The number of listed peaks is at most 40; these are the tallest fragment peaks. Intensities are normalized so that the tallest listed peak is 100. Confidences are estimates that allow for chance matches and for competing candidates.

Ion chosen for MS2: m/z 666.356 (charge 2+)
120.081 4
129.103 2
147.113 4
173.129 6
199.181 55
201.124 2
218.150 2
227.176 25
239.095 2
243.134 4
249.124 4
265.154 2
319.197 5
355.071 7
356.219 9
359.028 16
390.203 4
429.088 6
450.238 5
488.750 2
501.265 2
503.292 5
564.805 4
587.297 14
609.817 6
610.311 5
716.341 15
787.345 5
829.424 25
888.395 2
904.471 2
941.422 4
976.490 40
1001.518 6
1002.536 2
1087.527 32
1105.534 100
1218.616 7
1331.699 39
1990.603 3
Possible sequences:
* LIEFLEHMTAK (99%)
Cleavages seen: 10 of 10
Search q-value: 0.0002
From protein: Vacuolar protein sorting-associated protein 11 homolog (LOC113499665, A0A7E5W690)
Protein positions: 588-598
Species: Trichoplusia ni
Measured neutral mass: 1330.697 Da
Residues whose order the peaks leave open: none
Annotation: y(1) at 147.113, y(2) at 218.150, y(3) at 319.197, y(4) at 450.238, y(5) at 587.297, y(6) at 716.341, y(7) at 829.424, y(8) at 976.490, y(8)++ at 488.750, y(9) at 1105.534, y(10) at 1218.616, y(10)++ at 609.817, b(2) at 227.176, b(3) at 356.219, b(4) at 503.292, y(1)-H2O at 129.103, y(2)-NH3 at 201.124, y(9)-H2O at 1087.527, a(2) at 199.181, p at 1331.699, int. IE at 243.134, int. IEF at 390.203, imm F at 120.081

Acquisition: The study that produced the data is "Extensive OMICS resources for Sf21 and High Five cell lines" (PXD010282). Organisms in this study: Spodoptera frugiperda and Trichoplusia ni. Recorded for this sample: strain: High Five; material: cells; extract: tryptic peptides, high pH reversed-phase prefractionated; method: MaxQuant Andromeda peak list, HCD FTMS. Enzymatic digestion was performed using trypsin. Charge deconvolution was applied to those fragments whose charge was readable.